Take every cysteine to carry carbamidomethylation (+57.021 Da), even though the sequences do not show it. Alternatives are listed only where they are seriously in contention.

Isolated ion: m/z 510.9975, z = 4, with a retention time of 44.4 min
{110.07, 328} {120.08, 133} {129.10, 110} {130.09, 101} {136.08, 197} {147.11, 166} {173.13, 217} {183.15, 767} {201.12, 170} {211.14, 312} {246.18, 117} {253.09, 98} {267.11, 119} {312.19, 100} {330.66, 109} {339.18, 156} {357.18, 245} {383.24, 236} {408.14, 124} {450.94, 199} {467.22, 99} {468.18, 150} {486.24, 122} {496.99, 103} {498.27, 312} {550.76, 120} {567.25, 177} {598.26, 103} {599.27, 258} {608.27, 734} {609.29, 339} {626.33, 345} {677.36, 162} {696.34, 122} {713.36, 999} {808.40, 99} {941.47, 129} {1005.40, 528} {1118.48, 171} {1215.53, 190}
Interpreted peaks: [(147.11, "y1"), (246.18, "y2"), (383.24, "y3"), (498.27, "y4"), (626.33, "y5"), (713.36, "y6"), (357.18, "y6²⁺"), (941.47, "y8"), (211.14, "b2"), (312.19, "b3"), (677.36, "b6"), (339.18, "b6²⁺"), (808.40, "b7"), (486.24, "b8²⁺"), (550.76, "b9²⁺"), (1215.53, "b10"), (608.27, "b10²⁺"), (599.27, "b15³⁺"), (129.10, "y1-H2O"), (130.09, "y1-NH3"), (696.34, "y6-NH3"), (183.15, "a2"), (173.13, "int(TV-CO)"), (201.12, "int(TV)"), (253.09, "int(DH)"), (408.14, "int(YED)"), (467.22, "int(TVEH)"), (468.18, "int(SQDH)"), (110.07, "imm(H)"), (136.08, "imm(Y)")]
Proposed peptide: PLTVEHMYEDISQDHVK
Confidence: secure, 99%
Modifications: none
Calculated mass: 2039.9622 Da
Mass error: -0.7 ppm
Cleavages seen: 13 of 16
Source protein: Ubiquitin-like-conjugating enzyme ATG3 (ATG3, Q9NT62)

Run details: Derived from Homo sapiens. MS2 fragmentation method: HCD.